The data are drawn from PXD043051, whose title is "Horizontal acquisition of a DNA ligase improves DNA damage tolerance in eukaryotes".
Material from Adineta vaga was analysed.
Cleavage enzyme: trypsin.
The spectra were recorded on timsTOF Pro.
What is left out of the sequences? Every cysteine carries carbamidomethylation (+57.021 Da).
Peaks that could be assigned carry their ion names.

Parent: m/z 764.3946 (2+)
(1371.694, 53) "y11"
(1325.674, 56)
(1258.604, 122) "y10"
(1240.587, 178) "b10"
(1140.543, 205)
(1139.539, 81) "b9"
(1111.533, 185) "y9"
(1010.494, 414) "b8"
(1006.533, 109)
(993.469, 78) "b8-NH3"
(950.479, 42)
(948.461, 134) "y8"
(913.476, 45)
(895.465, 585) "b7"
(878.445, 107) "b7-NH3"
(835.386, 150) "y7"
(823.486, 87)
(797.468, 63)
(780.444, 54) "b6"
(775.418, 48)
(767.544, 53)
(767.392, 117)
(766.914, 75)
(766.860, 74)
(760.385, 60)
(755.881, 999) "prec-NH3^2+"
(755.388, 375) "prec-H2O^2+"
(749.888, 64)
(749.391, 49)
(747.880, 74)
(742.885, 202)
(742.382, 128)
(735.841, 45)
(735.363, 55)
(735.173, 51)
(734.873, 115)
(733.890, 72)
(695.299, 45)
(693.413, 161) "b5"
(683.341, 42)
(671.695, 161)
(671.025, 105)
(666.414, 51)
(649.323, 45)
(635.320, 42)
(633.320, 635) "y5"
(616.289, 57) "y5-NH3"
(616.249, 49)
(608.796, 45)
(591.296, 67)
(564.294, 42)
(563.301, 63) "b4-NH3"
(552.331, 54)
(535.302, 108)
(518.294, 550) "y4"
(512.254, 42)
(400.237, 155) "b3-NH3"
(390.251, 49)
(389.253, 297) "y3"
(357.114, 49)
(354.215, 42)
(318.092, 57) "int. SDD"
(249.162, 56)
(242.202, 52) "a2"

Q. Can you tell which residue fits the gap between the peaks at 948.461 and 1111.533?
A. The residue mass of tyrosine (Y) is 163.063, which matches the gap of 163.072.

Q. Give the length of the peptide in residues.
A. Residue count: 12.

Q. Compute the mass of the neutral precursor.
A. The expression (m/z − 1.00728) × 2 evaluates to 1526.775 Da.

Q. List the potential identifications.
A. RLFYLSDDETLR [confident]

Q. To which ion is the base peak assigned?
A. m/z 755.881 is assigned as prec-NH3^2+, that is, the whole peptide after loss of ammonia.

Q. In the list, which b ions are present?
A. b5, b6, b7, b8, b9 and b10.

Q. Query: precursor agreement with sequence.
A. m/z calculated: 764.3937. Resulting error: +1.1 ppm.

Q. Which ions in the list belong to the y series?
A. y3, y4, y5, y7, y8, y9, y10 and y11.